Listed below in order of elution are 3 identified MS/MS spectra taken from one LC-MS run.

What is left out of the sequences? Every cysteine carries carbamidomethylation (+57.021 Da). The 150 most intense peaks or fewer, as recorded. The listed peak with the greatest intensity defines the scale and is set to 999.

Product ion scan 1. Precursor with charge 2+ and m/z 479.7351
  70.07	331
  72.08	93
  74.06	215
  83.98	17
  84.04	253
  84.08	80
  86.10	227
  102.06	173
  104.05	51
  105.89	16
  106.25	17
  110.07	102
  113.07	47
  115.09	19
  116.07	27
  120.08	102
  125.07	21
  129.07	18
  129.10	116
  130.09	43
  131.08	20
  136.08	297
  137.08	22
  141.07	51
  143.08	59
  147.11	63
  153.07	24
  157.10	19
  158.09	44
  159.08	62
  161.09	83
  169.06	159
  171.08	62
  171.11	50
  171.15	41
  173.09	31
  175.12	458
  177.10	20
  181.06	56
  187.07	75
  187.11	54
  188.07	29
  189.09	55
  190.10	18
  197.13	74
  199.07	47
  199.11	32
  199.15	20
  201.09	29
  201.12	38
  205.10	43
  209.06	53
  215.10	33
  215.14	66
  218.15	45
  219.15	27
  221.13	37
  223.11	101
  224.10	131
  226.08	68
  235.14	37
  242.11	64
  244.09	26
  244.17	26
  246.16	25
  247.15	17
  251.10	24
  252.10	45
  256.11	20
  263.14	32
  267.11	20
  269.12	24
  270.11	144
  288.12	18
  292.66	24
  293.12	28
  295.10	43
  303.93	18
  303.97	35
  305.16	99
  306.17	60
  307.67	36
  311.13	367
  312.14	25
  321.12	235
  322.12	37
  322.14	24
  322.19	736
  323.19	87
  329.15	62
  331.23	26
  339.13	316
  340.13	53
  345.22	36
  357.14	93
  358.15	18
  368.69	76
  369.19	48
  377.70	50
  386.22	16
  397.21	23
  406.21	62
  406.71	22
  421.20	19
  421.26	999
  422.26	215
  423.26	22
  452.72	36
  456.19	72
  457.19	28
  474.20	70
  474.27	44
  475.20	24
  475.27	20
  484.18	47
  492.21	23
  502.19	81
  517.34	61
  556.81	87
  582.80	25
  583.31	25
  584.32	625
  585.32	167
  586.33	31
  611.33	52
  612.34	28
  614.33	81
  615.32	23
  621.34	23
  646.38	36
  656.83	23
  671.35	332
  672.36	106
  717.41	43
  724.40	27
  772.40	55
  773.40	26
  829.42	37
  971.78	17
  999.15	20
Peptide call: EGTSYVFR
P(correct): 99%
Alternatives: none
Calculated mass: 957.4556 Da
Precursor mass error: +0.1 ppm
Protein match: Myomesin-1 (Myom1, Q62234)
Position in protein: 1089-1096
Order not shown by the fragments: none
Fragment ions:
  175.12 y1
  322.19 y2
  421.26 y3
  584.32 y4
  292.66 y4^2
  671.35 y5
  772.40 y6
  829.42 y7
  187.07 b2
  158.09 y1-NH3
  305.16 y2-NH3
  377.70 y6-H2O^2
  406.21 y7-H2O^2
  169.06 b2-H2O
  270.11 b3-H2O
  357.14 b4-H2O
  102.06 a1
  159.08 a2
  161.09 int TS-CO
  171.08 int TS-H2O
  189.09 int TS
  219.15 int VF-CO
  223.11 int SY-CO
  235.14 int YV-CO
  247.15 int VF
  251.10 int SY
  263.14 int YV
  72.08 V immonium
  74.06 T immonium
  84.04 E-H2O immonium
  120.08 F immonium
  136.08 Y immonium
  137.08 Y immonium 13C
  323.19 y2 13C
  422.26 y3 13C
  423.26 y3 13C2
  585.32 y4 13C
  672.36 y5 13C
  773.40 y6 13C
Likely also present: ELAESVIAK/2 at m/z 480.27, with y1 147.11, y2 218.15, y3 331.23, y5 517.34, y6 646.38, y7 717.41

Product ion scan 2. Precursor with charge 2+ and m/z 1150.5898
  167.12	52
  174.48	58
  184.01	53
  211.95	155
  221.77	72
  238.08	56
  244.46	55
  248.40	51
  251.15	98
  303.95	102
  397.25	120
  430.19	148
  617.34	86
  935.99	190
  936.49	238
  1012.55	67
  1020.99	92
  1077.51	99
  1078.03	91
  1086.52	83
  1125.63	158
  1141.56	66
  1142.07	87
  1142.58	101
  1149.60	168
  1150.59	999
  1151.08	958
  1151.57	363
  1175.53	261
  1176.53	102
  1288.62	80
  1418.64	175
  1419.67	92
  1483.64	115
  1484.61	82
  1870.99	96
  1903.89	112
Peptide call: KGEDPFRTEDLPANLGYHLK
P(correct): 90%
Alternatives: none
Calculated mass: 2299.1597 Da
Precursor mass error: +2.3 ppm
Protein match: AMP deaminase 1 (Ampd1, Q3V1D3)
Position in protein: 188-207
Order not shown by the fragments: G2-D4, P5-D10, P12-L15, G16-Y17
Fragment ions:
  397.25 y3
  617.34 y5
  1012.55 y9
  1125.63 y10
  1870.99 y16
  935.99 y16^2
  1086.52 y19^2
  430.19 b4
  1175.53 b10
  1288.62 b11
  1903.89 b17
  1020.99 b18^2
  1077.51 b19^2
  1078.03 y19-NH3^2
  1141.56 precursor-H2O^2
  1150.59 precursor^2
  251.15 int HL
  936.49 y16^2 13C
  1176.53 b10 13C

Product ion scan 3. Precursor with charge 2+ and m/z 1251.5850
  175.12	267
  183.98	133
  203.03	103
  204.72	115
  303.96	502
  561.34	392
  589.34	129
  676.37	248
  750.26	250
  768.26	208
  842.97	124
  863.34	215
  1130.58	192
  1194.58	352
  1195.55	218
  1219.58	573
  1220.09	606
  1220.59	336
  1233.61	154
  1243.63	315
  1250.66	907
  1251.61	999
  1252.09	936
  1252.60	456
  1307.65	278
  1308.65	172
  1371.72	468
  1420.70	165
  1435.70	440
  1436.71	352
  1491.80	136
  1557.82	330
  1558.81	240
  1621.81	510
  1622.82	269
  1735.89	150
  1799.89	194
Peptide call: SDSGEYELSVQIENM[+15.9949]KDTATIR
P(correct): 90%
Alternatives: none
Calculated mass: 2501.1592 Da
Precursor mass error: -1.5 ppm
Protein match: Myosin-binding protein C, fast-type (Mybpc2, Q5XKE0)
Position in protein: 900-921
Order not shown by the fragments: S1-E7, S9-V10, E13-K16, T18-I21
Fragment ions:
  175.12 y1
  561.34 y5
  676.37 y6
  1194.58 y10
  1307.65 y11
  1435.70 y12
  1621.81 y14
  768.26 b7
  1130.58 y10-CH4SO
  1371.72 y12-CH4SO
  1557.82 y14-CH4SO
  750.26 b7-H2O
  863.34 b8-H2O
  1219.58 precursor-CH4SO^2
  1220.09 precursor-CH4SO^2 13C
  1220.59 precursor-CH4SO^2 13C2
  1308.65 y11 13C
  1436.71 y12 13C
  1558.81 y14-CH4SO 13C
  1622.82 y14 13C

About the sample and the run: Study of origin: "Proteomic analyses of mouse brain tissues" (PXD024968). The sample comes from Mus musculus. Cleavage enzyme: trypsin. Run on Q Exactive HF, fragmented with HCD.